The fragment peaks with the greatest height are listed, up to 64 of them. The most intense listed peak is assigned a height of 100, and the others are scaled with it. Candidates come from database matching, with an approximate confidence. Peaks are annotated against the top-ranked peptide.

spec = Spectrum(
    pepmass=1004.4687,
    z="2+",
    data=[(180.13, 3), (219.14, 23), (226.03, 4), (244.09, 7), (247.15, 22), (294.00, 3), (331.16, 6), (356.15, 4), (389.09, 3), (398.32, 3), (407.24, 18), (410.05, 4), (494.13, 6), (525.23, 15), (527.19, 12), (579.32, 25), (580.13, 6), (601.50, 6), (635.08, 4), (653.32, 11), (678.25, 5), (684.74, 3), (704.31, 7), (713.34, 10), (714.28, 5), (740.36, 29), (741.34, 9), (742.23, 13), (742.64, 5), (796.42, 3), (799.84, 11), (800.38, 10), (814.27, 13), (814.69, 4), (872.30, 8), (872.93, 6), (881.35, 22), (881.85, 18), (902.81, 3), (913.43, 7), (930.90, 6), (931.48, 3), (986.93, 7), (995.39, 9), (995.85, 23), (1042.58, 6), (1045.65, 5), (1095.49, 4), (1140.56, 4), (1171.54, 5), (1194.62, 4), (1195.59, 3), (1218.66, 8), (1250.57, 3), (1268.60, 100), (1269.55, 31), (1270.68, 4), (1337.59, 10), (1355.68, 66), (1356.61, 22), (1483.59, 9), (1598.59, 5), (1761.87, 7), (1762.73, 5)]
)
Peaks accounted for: 219.14: a(2), 247.15: b(2), 398.32: y(3), 525.23: b(4), 527.19: y(4), 653.32: b(5), 678.25: y(12)++, 713.34: y(6), 714.28: y(6) 13C, 740.36: b(6), 741.34: b(6) 13C, 742.23: y(13)++, 796.42: y(7)-H2O, 799.84: y(14)++, 814.27: y(7), 881.35: y(15)++, 913.43: y(8), 930.90: y(16)++, 995.39: p-H2O++, 1042.58: y(9), 1095.49: b(9), 1171.54: y(10), 1194.62: b(10), 1195.59: b(10) 13C, 1250.57: y(11)-H2O, 1268.60: y(11), 1269.55: y(11) 13C, 1337.59: y(12)-H2O, 1355.68: y(12), 1356.61: y(12) 13C, 1483.59: y(13), 1598.59: y(14), 1761.87: y(15), 1762.73: y(15) 13C
Best hit: FVYDKSPEEVTGEEH(cam)GK
Assignment confidence: 70%
Runners-up: something unlisted 30%

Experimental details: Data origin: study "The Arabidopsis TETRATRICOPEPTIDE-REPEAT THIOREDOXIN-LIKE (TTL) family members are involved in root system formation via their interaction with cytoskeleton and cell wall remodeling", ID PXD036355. The sample analysed here came from Arabidopsis thaliana. Protease: trypsin. Instrument for these spectra: Orbitrap Fusion. Fragment masses are of low resolution, good to about 0.5 m/z.